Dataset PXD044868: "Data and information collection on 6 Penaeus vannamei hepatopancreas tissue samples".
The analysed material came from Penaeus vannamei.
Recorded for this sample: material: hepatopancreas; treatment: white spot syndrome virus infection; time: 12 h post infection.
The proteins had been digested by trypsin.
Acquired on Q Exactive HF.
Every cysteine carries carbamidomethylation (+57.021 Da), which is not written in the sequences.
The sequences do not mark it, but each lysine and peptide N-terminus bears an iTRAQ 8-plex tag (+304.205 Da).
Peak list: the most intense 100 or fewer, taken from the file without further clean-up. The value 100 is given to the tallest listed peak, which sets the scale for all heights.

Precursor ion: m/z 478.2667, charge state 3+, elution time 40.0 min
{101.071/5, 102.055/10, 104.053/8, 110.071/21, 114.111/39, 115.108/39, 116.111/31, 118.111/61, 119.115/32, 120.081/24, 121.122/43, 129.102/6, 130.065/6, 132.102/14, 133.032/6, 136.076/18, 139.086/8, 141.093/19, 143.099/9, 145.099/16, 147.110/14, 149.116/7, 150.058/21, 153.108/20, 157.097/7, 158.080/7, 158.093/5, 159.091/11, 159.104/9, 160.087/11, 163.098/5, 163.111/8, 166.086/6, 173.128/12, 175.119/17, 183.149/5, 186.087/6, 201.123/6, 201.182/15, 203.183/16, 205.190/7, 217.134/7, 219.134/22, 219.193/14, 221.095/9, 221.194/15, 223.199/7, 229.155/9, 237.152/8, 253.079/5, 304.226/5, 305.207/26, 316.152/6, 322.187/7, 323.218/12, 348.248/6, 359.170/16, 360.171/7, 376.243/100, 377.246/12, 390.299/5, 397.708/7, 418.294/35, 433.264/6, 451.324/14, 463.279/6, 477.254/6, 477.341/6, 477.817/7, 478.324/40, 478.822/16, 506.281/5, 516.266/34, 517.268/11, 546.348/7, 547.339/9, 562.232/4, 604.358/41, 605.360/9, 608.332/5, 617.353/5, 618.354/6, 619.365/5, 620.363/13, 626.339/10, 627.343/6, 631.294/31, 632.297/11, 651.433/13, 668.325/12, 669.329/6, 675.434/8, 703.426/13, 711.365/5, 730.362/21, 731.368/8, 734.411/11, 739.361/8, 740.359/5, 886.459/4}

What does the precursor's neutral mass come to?
1431.778 Da, from (m/z − 1.00728) × 3.

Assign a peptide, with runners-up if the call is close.
#1 IEGVVDGHFR [very strong, 99%]

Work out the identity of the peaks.
- 175.119: y1+
- 322.187: y2+
- 516.266: y4+
- 631.294: y5+
- 316.152: y5++
- 730.362: y6+
- 886.459: y8+
- 418.294: b1+
- 547.339: b2+
- 604.358: b3+
- 703.426: b4+
- 158.093: y1-NH3+
- 390.299: a1+
- 675.434: a4+
- 102.055: imm. E
- 110.071: imm. H
- 114.111: reporter
- 115.108: reporter
- 116.111: reporter
- 118.111: reporter
- 119.115: reporter
- 121.122: reporter
- 517.268: y4+ iso1
- 605.360: b3+ iso1
- 632.297: y5+ iso1
- 731.368: y6+ iso1

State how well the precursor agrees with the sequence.
Calculated m/z 478.2665 implies an error of +0.4 ppm.

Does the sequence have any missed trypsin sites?
None present.

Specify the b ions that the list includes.
b1, b2, b3 and b4.

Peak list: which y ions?
y1, y2, y4, y5, y6 and y8.